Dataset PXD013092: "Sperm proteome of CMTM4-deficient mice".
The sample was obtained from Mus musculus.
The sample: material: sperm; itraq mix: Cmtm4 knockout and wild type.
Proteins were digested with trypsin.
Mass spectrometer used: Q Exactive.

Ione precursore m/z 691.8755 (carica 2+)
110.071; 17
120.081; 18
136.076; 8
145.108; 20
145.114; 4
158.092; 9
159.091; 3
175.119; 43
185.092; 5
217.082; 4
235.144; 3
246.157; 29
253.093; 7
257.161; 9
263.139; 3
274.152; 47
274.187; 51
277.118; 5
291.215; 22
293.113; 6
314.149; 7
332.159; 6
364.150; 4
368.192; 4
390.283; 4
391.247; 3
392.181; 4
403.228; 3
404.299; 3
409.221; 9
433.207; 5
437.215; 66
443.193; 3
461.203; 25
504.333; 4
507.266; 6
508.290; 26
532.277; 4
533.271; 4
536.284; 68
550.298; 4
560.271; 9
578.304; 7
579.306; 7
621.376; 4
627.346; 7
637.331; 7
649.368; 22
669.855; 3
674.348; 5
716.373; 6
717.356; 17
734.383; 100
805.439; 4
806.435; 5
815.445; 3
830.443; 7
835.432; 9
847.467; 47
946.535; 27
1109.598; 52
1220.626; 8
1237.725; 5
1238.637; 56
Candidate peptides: {"(+144.10)-EYVLPSFEVR": "secure"}
Modified residues: an iTRAQ 4-plex tag on the N-terminus
Formula: C62[13C]3H99N14[15N]O18
Precursor error: +0.1 ppm
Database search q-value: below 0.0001
Species: Mus musculus
Matched peaks: {"imm F": 120.081, "imm Y": 136.076, "whole tag": 145.108, "y1-NH3": 158.092, "y1": 175.119, "internal PS": 185.092, "internal YV-CO": 235.144, "a1": 246.157, "y2-NH3": 257.161, "internal YV": 263.139, "b1": 274.152, "y2": 274.187, "internal FE": 277.118, "internal PSF-H2O": 314.149, "internal PSF": 332.159, "internal SFE": 364.150, "y3": 403.228, "a2": 409.221, "b2": 437.215, "internal PSFE": 461.203, "a3": 508.290, "y4-NH3": 533.271, "b3": 536.284, "y4": 550.298, "internal PSFEV": 560.271, "a4": 621.376, "y5": 637.331, "b4": 649.368, "y6-H2O": 716.373, "y6-NH3": 717.356, "y6": 734.383, "b6-H2O": 815.445, "y7-NH3": 830.443, "y7": 847.467, "y8": 946.535, "y9": 1109.598}